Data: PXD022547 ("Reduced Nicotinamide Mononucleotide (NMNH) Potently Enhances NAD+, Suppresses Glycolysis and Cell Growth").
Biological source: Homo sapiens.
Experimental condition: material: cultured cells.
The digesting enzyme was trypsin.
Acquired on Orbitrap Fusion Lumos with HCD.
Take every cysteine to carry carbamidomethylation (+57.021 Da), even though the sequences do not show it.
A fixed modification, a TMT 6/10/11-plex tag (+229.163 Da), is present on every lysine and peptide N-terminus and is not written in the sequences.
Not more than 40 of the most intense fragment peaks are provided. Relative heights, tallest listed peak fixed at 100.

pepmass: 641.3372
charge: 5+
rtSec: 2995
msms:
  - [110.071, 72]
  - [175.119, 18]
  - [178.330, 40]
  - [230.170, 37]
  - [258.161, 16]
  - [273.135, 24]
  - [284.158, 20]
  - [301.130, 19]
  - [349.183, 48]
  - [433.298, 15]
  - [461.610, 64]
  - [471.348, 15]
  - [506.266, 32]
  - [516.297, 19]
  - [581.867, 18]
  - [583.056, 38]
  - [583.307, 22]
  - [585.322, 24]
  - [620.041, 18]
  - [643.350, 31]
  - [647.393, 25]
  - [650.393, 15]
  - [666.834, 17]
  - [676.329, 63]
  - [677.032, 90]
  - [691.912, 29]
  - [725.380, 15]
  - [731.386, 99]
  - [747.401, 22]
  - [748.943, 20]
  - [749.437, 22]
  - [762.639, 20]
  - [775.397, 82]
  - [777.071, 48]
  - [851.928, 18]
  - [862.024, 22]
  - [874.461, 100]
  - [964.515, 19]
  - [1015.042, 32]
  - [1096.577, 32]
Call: GQTCVVHYTGMLEDGKKFDSSR
Conf.: high
Runners-up: none found
Modifications: only the fixed ones; Elemental formula: C130[13C]12H227N34[15N]3O42S2; Bonds covered: 11 of 21; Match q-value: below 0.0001; Protein match: Peptidyl-prolyl cis-trans isomerase FKBP1A (FKBP1A, P62942); Protein positions: 20-41; Taxon: Homo sapiens; Observed mass: 3201.650 Da; Residues whose order the peaks leave open: G1-T3, M11-D14, G15-D19
Marked peaks: 175.12 = y1 +R, 349.18 = y3 +SS, 691.91 = y8++, 461.61 = y8+++, 964.52 = y13++, 643.35 = y13+++, 1015.04 = y14++ +T, 677.03 = y14+++, 1096.58 = y15++ +Y, 731.39 = y15+++, 777.07 = y16+++ +H, 516.30 = b3 +GQT, 676.33 = b4 +C, 775.40 = b5 +V, 874.46 = b6 +V, 506.27 = b7++ +H, 666.83 = b10++ +YTG, 747.40 = a5, 273.14 = internal HY-CO, 301.13 = internal HY, 110.07 = imm(H), 230.17 = intact tag